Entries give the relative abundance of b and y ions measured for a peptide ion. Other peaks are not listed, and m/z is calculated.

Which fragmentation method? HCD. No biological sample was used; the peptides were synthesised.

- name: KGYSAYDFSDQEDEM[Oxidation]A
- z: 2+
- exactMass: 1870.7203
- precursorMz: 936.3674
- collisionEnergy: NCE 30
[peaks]
186.124: 0.05 b(2); 237.090: 1.00 y(2);
349.187: 0.13 b(3); 366.133: 0.14 y(3);
436.219: 0.07 b(4); 481.160: 0.08 y(4);
507.256: 0.28 b(5); 567.741: 0.05 b(10)++;
610.202: 0.07 y(5); 631.770: 0.06 b(11)++;
670.320: 0.44 b(6); 696.291: 0.09 b(12)++;
738.261: 0.04 y(6); 753.805: 0.09 b(13)++;
785.346: 0.49 b(7); 818.326: 0.06 b(14)++;
932.415: 0.45 b(8); 940.320: 0.03 y(8);
1019.447: 0.25 b(9); 1134.474: 0.36 b(10);
1262.532: 0.19 b(11); 1391.575: 0.14 b(12);
1506.602: 0.07 b(13)
//

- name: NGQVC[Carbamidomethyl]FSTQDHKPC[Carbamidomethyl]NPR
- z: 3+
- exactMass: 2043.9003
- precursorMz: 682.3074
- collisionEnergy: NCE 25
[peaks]
172.072: 0.08 b(2); 272.172: 0.01 y(2);
300.130: 0.40 b(3); 322.153: 0.01 y(5)++;
399.199: 0.16 b(4); 454.730: 0.09 y(7)++;
559.229: 0.03 b(5); 576.272: 0.02 y(9)++;
626.796: 0.06 y(10)++; 643.298: 0.18 y(5);
670.312: 0.22 y(11)++; 706.298: 0.01 b(6);
743.846: 0.33 y(12)++; 771.393: 0.03 y(6);
823.862: 1.00 y(13)++; 873.396: 0.81 y(14)++;
908.452: 0.04 y(7); 937.425: 0.06 y(15)++;
965.936: 0.03 y(16)++
//

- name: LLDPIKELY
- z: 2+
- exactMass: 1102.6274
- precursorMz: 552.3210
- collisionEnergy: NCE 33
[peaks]
182.081: 0.46 y(1); 227.175: 0.68 b(2);
295.165: 0.06 y(2); 342.202: 0.40 b(3);
381.723: 0.36 y(6)++; 424.208: 0.01 y(3);
439.255: 0.06 b(4); 552.303: 0.62 y(4);
665.387: 0.13 y(5); 762.440: 1.00 y(6);
809.477: 0.23 b(7); 877.467: 0.58 y(7);
922.561: 0.12 b(8); 990.551: 0.11 y(8)
//

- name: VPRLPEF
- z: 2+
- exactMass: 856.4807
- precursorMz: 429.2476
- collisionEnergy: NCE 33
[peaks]
166.086: 0.65 y(1); 233.660: 0.02 b(4)++;
282.187: 0.02 b(5)++; 295.129: 0.01 y(2);
346.708: 0.01 b(6)++; 353.230: 0.11 b(3);
379.713: 0.07 y(6)++; 392.182: 0.09 y(3);
466.314: 0.29 b(4); 505.266: 0.03 y(4);
563.366: 0.02 b(5); 661.367: 0.14 y(5);
692.409: 0.41 b(6); 758.420: 1.00 y(6)
//

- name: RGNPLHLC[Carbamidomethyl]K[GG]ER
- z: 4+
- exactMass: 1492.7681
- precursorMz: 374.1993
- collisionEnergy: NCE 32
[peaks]
175.119: 0.20 y(1); 214.130: 0.21 b(2);
304.162: 0.17 y(2); 328.173: 1.00 b(3);
338.188: 0.16 b(6)++; 394.730: 0.05 b(7)++;
425.226: 0.05 b(4); 474.745: 0.05 b(8)++;
478.740: 0.07 y(6)++; 535.282: 0.02 y(7)++;
538.310: 0.39 b(5); 546.299: 0.04 y(3);
583.809: 0.02 y(8)++; 675.369: 0.08 b(6);
706.330: 0.10 y(4); 819.414: 0.08 y(5);
956.473: 0.01 y(6)
//

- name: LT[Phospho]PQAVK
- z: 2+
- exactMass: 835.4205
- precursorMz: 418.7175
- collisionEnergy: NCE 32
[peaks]
147.113: 0.22 y(1); 246.181: 0.09 y(2);
271.668: 0.16 y(5)++; 295.105: 0.14 b(2);
317.218: 0.29 y(3); 445.277: 0.18 y(4);
520.217: 0.01 b(4); 542.330: 1.00 y(5);
723.344: 0.02 y(6)
//

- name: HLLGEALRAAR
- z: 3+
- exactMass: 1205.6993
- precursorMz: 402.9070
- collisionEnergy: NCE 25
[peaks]
175.119: 0.02 y(1); 251.150: 0.22 b(2);
317.193: 0.01 y(3); 329.211: 0.09 y(6)++;
364.234: 0.01 b(3); 422.243: 0.13 y(8)++;
478.785: 1.00 y(9)++; 535.327: 0.64 y(10)++;
550.298: 0.02 b(5); 621.336: 0.02 b(6)
//

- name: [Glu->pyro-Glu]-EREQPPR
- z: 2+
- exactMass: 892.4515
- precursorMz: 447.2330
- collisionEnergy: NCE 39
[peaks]
175.119: 0.58 y(1); 263.124: 0.08 b(4)++;
268.140: 0.34 b(2); 272.172: 0.25 y(2);
369.224: 0.91 y(3); 397.183: 0.30 b(3);
525.242: 1.00 b(4); 622.294: 0.09 b(5);
626.326: 0.24 y(5); 719.347: 0.06 b(6)
//

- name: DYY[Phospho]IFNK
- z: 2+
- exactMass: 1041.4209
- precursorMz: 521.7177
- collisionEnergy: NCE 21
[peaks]
147.113: 0.07 y(1); 261.156: 0.12 y(2);
279.098: 0.29 b(2); 408.224: 0.16 y(3);
464.204: 0.13 y(6)++; 522.127: 0.22 b(3);
635.211: 0.10 b(4); 764.338: 1.00 y(5);
782.280: 0.05 b(5); 896.323: 0.02 b(6);
927.401: 0.01 y(6)
//

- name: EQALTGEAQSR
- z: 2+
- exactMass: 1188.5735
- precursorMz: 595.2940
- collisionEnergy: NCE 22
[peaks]
175.119: 0.02 y(1); 258.108: 0.25 b(2);
262.151: 0.11 y(2); 329.146: 0.23 b(3);
374.683: 0.02 y(7)++; 390.210: 0.09 y(3);
431.225: 0.07 y(8)++; 442.230: 0.14 b(4);
461.247: 0.21 y(4); 466.743: 0.07 y(9)++;
530.773: 0.03 y(10)++; 543.277: 0.09 b(5);
590.289: 0.10 y(5); 600.299: 0.02 b(6);
647.311: 0.86 y(6); 729.341: 0.02 b(7);
748.358: 1.00 y(7); 861.442: 0.22 y(8);
932.480: 0.34 y(9)
//

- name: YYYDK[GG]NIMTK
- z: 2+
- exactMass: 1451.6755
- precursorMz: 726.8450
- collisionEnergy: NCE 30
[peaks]
147.113: 0.14 y(1); 248.160: 0.31 y(2);
327.134: 0.50 b(2); 379.201: 0.26 y(3);
424.737: 0.02 y(6)++; 482.250: 0.03 y(7)++;
490.197: 0.03 b(3); 492.285: 0.11 y(4);
563.782: 0.40 y(8)++; 605.224: 0.04 b(4);
606.328: 0.17 y(5); 645.313: 0.20 y(9)++;
847.362: 0.04 b(5); 848.466: 0.23 y(6);
961.405: 0.03 b(6); 963.493: 0.49 y(7);
1074.489: 0.06 b(7); 1126.556: 1.00 y(8);
1205.530: 0.02 b(8); 1289.620: 0.10 y(9);
1306.577: 0.01 b(9)
//

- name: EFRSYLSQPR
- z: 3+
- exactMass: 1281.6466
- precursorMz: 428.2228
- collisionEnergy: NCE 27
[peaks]
136.589: 0.02 y(2)++; 175.119: 0.06 y(1);
244.135: 0.03 y(4)++; 272.172: 0.39 y(2);
300.677: 0.02 y(5)++; 342.161: 0.01 b(5)++;
400.230: 0.17 y(3); 433.219: 0.06 b(3);
487.262: 1.00 y(4); 503.775: 0.05 y(8)++;
520.251: 0.02 b(4); 577.309: 0.05 y(9)++;
600.346: 0.13 y(5); 683.315: 0.19 b(5);
796.399: 0.04 b(6); 883.431: 0.01 b(7)
//

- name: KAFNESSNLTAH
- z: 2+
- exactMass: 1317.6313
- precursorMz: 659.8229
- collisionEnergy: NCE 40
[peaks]
156.077: 1.00 y(1); 200.139: 0.07 b(2);
227.114: 0.30 y(2); 328.162: 0.15 y(3);
347.208: 0.07 b(3); 441.246: 0.04 y(4);
555.289: 0.02 y(5); 590.293: 0.03 b(5);
642.321: 0.04 y(6); 677.325: 0.02 b(6);
729.353: 0.06 y(7); 764.357: 0.02 b(7);
858.395: 0.04 y(8); 878.400: 0.09 b(8);
972.438: 0.02 y(9); 991.484: 0.02 b(9);
1119.506: 0.03 y(10); 1190.544: 0.02 y(11)
//